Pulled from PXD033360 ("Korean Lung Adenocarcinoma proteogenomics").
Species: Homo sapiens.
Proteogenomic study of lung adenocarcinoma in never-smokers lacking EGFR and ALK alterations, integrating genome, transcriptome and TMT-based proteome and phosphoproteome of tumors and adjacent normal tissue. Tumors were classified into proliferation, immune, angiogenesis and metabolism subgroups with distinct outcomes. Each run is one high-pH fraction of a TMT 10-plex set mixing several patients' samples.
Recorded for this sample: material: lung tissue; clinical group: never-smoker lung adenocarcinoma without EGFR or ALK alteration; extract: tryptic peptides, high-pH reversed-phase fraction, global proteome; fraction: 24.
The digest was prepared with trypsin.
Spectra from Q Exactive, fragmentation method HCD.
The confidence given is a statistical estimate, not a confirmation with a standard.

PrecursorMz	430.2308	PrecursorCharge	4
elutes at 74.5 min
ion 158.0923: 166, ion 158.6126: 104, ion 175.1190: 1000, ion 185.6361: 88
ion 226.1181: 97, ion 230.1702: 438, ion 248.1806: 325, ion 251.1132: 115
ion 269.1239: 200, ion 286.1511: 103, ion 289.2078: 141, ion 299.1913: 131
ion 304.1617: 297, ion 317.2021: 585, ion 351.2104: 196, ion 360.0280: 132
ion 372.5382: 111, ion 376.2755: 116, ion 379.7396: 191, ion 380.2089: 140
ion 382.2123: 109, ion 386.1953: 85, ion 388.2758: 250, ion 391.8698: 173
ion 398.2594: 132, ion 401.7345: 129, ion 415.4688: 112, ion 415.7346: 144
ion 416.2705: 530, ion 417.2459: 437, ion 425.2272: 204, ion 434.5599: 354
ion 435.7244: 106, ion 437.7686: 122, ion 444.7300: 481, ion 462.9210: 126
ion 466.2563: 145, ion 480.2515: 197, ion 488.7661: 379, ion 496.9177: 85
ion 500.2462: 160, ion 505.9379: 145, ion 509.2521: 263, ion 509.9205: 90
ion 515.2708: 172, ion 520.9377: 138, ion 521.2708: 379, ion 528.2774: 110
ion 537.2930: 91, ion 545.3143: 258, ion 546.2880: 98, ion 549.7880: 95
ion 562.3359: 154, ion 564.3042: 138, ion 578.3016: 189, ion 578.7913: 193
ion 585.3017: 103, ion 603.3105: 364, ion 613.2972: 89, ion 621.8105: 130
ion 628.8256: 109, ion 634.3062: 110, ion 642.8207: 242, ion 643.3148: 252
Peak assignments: 158.0923 y1-NH3; 175.1190 y1; 230.1702 whole tag; 286.1511 y2-H2O; 289.2078 a1; 304.1617 y2; 317.2021 b1; 351.2104 b4++; 372.5382 b7+++; 380.2089 y6++; 388.2758 a2; 391.8698 y9+++; 398.2594 b2-H2O; 415.7346 b5++; 416.2705 b2; 417.2459 y3; 434.5599 b9+++; 435.7244 y7-H2O++; 444.7300 y7++; 480.2515 b6++; 500.2462 y8-H2O++; 509.2521 y8++; 515.2708 b11+++; 528.2774 y4-H2O; 545.3143 b3; 546.2880 y4; 549.7880 b7-NH3++; 578.3016 b8-NH3++; 578.7913 y9-NH3++; 585.3017 y5-H2O; 603.3105 y5; 642.8207 b9-NH3++; 643.3148 y10-NH3++
Leading candidate: [TMT6plex]-SVEREERGELER
Probability: 0.99
Modified residues: a TMT 6/10/11-plex tag on the N-terminus; Chemical formula: C67[13C]4H121N22[15N]O26; Calculated mass: 1716.8958 Da; Mass error: -1.0 ppm; Explained intensity: 65%; Cleavages seen: 11 of 11; Protein match: Utrophin (UTRN, P46939); Residues the ladder does not order: none